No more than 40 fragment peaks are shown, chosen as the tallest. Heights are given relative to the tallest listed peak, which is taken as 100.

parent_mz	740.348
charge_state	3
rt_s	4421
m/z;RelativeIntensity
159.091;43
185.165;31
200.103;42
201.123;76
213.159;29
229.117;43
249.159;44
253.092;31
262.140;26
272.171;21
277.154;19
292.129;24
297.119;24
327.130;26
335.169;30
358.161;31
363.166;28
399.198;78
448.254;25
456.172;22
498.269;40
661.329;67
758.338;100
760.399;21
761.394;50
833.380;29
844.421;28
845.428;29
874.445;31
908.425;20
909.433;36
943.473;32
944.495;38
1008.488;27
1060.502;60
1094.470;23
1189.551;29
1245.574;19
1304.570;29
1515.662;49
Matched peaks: y2 at 262.140 | y3 at 399.198 | y4 at 498.269 | y5 at 661.329 | y6 at 760.399 | y7 at 874.445 | y9 at 1060.502 | y10 at 1189.551 | y11 at 1304.570 | y13 at 1515.662 | y13++ at 758.338 | b3 at 200.103 | b4 at 363.166 | a4 at 335.169 | internal-LV-CO at 185.165 | internal-VE-CO at 201.123 | internal-LV at 213.159 | internal-VE at 229.117 | internal-YL-CO at 249.159 | internal-HD at 253.092 | internal-YL at 277.154 | internal-GAY at 292.129 | internal-PND at 327.130 | internal-EPND at 456.172
Match: AGAYLVEPNDEGENVYVHDK
Reliability: 99%
Lower-ranked matches: -
Mods: none
Molecular formula: C97H143N25O35
Calculated monoisotopic mass: 2218.0178 Da
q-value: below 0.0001
Measured neutral mass: 2218.022 Da
Order not shown by the fragments: A1-A3, L5-E7, P8-N9, G12-E13, D19-K20

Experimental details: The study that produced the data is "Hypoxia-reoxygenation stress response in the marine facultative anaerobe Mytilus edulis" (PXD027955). Species: Mytilus edulis. Conditions of this sample: material: digestive gland mitochondria; extract: phosphoprotein enrichment; treatment: normoxic control. The digestion used trypsin. Recorded on Q Exactive.